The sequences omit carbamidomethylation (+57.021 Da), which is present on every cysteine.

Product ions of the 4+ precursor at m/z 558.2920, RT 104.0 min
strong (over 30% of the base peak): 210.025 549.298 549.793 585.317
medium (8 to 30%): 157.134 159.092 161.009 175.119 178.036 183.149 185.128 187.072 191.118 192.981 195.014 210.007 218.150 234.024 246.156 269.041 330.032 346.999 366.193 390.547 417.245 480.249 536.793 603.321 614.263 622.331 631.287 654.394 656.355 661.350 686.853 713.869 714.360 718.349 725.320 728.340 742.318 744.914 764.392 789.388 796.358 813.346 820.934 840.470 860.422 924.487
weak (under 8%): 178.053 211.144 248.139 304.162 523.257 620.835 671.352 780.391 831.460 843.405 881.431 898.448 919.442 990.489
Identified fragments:
ion	m/z
y1	175.119
y2	246.156
y6(2+)	366.193
y7	860.422
y8(2+)	480.249
y9(2+)	536.793
y10(2+)	585.317
y10(3+)	390.547
y11(2+)	620.835
y12(2+)	656.355
y13(2+)	713.869
y14(2+)	764.392
y15(2+)	820.934
y18(3+)	671.352
b9	990.489
a2	191.118
Best hit: AFNEKLTDAAPLVEAREEAR
Confidence in the match: 99%
Mods: none
Elemental formula: C96H156N28O33
Calculated mass: 2229.1390 Da
Precursor error: -0.0 ppm
Explained intensity: 31%
Cleavages seen: 13 of 19
Observed mass: 2229.139 Da
Residues whose order the peaks leave open: A1-F2, N3-K5, A15-E18

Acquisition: organism=Pseudomonas aeruginosa PAO1. For digestion, trypsin was used. Run on Q Exactive.